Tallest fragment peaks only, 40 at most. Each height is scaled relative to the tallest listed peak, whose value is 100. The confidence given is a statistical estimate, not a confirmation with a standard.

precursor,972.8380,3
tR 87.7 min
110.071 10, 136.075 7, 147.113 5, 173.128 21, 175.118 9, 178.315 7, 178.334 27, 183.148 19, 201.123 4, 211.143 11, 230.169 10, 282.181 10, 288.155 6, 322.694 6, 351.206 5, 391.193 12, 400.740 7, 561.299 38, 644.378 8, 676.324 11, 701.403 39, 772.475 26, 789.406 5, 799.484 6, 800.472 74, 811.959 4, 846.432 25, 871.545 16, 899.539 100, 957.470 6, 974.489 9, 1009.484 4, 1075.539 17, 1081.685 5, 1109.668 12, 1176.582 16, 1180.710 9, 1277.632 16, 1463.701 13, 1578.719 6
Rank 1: (+229.16)-VDK(+72.02)GVVPLAGTDGETTTQGLDGLSER
Chance of being right: 0.75
Observed mass: 2915.492 Da
Peak annotations: 175.118 (y1), 391.193 (y3), 561.299 (y5), 676.324 (y6), 789.406 (y7), 846.432 (y8), 974.489 (y9), 1075.539 (y10), 1176.582 (y11), 1277.632 (y12), 1463.701 (y14), 1578.719 (y15), 1009.484 (y20++), 644.378 (b3), 322.694 (b3++), 701.403 (b4), 351.206 (b4++), 800.472 (b5), 400.740 (b5++), 899.539 (b6), 1109.668 (b8), 1180.710 (b9), 957.470 (y9-NH3), 772.475 (a5), 871.545 (a6), 1081.685 (a8), 173.128 (internal-LS-CO), 183.148 (internal-PL-CO), 201.123 (internal-LS), 211.143 (internal-PL), 282.181 (internal-PLA), 230.169 (intact tag)

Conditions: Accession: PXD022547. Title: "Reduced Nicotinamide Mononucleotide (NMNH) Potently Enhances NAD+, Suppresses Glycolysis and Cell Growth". The biological material was derived from Homo sapiens. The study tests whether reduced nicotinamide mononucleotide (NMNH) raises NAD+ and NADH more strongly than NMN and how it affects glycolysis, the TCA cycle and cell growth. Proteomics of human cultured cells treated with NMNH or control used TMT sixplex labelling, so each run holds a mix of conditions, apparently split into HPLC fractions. Peptides were produced with trypsin as the protease. Instrument: Orbitrap Fusion Lumos (fragmentation by HCD).